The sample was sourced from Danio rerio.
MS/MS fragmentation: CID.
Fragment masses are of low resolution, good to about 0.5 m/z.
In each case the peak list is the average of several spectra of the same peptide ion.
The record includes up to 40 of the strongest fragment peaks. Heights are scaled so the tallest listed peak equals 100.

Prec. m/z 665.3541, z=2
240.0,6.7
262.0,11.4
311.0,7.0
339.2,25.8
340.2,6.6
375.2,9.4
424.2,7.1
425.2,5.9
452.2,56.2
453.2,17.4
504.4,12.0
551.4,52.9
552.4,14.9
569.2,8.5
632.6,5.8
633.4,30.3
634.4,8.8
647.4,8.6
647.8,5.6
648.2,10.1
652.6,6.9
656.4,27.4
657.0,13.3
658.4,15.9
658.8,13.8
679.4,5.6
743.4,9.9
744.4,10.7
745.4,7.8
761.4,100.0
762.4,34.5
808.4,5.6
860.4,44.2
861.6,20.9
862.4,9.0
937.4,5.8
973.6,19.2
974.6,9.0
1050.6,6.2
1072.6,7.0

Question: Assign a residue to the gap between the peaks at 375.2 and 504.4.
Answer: For a gap of 129.2, the match is glutamate (E), with residue mass 129.0.

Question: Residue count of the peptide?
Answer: A total of 11 residues.

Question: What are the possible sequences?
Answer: {"EQVLVQEELSR": "99%"}

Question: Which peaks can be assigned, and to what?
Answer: 761.4: y6, 452.2: b4-H2O, 551.4: b5-H2O, 860.4: y7, 762.4: y6+i, 633.4: y5, 656.4: parent-H2O²⁺, 339.2: b3-H2O, 861.6: y7+i, 973.6: y8, 504.4: y4, 262.0: y2, 744.4: y6-NH3, 743.4: y6-H2O, 375.2: y3, 974.6: y8+i, 634.4: y5+i, 569.2: b5, 1072.6: y9, 240.0: b2-H2O, 1050.6: b9-H2O, 937.4: b8-H2O, 679.4: b6-H2O, 808.4: b7-H2O

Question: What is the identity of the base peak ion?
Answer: That peak, m/z 761.4, is y6: the last 6 residues (QEELSR), charge 1+.

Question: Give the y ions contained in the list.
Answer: y2, y3, y4, y5, y6, y7, y8 and y9.

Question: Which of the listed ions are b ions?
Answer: b5.